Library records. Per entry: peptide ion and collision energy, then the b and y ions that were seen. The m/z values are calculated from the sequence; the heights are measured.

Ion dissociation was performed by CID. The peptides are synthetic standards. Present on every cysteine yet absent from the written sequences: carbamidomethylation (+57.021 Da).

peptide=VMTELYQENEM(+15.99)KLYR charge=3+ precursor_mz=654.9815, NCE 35
226.137 <1> (y3(2+))
231.116 <4> (b2)
290.184 <1> (y4(2+))
332.164 <1> (b3)
338.182 <1> (y2)
363.702 <1> (y5(2+))
428.223 <1> (y6(2+))
451.266 <1> (y3)
461.206 <1> (b4)
485.245 <2> (y7(2+))
549.766 <2> (y8(2+))
574.291 <2> (b5)
579.361 <1> (y4)
613.795 <3> (y9(2+))
695.327 <19> (y10(2+))
726.397 <1> (y5)
737.354 <1> (b6)
751.869 <14> (y11(2+))
756.839 <1> (b12(2+))
813.381 <1> (b13(2+))
816.390 <11> (y12(2+))
855.439 <1> (y6)
865.412 <1> (b7)
866.914 <100> (y13(2+))
894.913 <1> (b14(2+))
932.434 <7> (y14(2+))
969.482 <1> (y7)
994.455 <1> (b8)
1098.525 <1> (y8)
1108.498 <1> (b9)
1226.583 <1> (y9)
1237.541 <1> (b10)
1384.576 <1> (b11)

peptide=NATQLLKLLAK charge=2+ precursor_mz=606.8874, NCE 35
186.087 <1> (b2)
286.710 <2> (y5(2+))
287.135 <8> (b3)
331.234 <20> (y3)
343.252 <5> (y6(2+))
399.794 <2> (y7(2+))
441.774 <2> (b8(2+))
444.318 <54> (y4)
528.278 <25> (b5)
572.413 <55> (y5)
641.362 <26> (b6)
685.497 <97> (y6)
769.457 <8> (b7)
798.581 <100> (y7)
882.541 <37> (b8)
926.640 <76> (y8)
995.625 <47> (b9)
1027.687 <66> (y9)
1066.662 <40> (b10)
1098.724 <1> (y10)

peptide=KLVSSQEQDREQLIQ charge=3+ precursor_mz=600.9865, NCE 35
242.186 <1> (b2)
258.163 <1> (b5(2+))
260.160 <2> (y2)
341.255 <1> (b3)
373.245 <1> (y3)
386.714 <1> (b7(2+))
393.727 <1> (y6(2+))
428.287 <1> (b4)
450.743 <1> (b8(2+))
501.303 <1> (y4)
508.256 <1> (b9(2+))
515.270 <1> (y8(2+))
515.319 <1> (b5)
586.307 <1> (b10(2+))
630.346 <1> (y5)
643.820 <1> (y10(2+))
650.828 <1> (b11(2+))
687.336 <1> (y11(2+))
714.857 <5> (b12(2+))
771.400 <21> (b13(2+))
772.420 <3> (b7)
780.387 <1> (y13(2+))
786.447 <1> (y6)
827.942 <100> (b14(2+))
836.929 <1> (y14(2+))
900.479 <1> (b8)
901.474 <1> (y7)
1015.505 <1> (b9)
1029.532 <1> (y8)